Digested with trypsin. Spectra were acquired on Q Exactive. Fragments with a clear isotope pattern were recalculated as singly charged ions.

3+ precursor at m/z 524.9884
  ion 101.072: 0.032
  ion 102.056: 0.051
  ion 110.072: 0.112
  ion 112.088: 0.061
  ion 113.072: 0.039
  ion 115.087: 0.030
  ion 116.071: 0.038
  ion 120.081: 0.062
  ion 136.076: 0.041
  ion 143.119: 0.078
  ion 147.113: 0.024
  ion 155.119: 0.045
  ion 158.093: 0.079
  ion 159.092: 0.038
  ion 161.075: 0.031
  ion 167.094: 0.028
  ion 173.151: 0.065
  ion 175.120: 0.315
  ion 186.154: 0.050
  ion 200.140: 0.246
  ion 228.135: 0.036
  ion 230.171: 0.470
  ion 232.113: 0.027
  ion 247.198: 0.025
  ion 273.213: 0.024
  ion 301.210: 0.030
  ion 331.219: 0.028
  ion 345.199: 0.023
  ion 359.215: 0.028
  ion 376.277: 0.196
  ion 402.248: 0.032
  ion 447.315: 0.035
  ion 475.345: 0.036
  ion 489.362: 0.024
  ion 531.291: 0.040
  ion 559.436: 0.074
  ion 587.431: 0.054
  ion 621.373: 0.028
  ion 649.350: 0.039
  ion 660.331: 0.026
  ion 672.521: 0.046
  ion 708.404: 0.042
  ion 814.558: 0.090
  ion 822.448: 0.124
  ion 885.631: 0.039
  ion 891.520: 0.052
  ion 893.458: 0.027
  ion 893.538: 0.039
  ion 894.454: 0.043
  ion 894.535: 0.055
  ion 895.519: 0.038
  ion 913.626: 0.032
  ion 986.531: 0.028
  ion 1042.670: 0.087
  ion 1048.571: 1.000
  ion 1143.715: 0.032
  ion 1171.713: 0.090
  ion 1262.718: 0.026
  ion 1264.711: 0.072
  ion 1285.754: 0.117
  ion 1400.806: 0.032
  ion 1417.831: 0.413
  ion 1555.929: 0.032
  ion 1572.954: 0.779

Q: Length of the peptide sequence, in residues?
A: 9 residues.

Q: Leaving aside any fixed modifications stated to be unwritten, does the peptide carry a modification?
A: Yes. Present: a TMT 6/10/11-plex tag on the N-terminus and a TMT 6/10/11-plex tag on K1.

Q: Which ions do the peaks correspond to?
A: y1 175.120, y3 402.248, y4 531.291, y5 660.331, y8 986.531, b1 587.431, b3 814.558, b4 913.626, b5 1042.670, b6 1171.713, b7 1285.754, y1-NH3 158.093, a1 559.436, a2 672.521, a4 885.631, a6 1143.715, prec 1572.954, immonium E 102.056, immonium R-NH3 112.088, intact tag 230.171

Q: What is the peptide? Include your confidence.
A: [TMT6plex]-K[TMT6plex]LNVEENIR
ID confidence: 0.99

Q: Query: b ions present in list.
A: b1, b3, b4, b5, b6 and b7.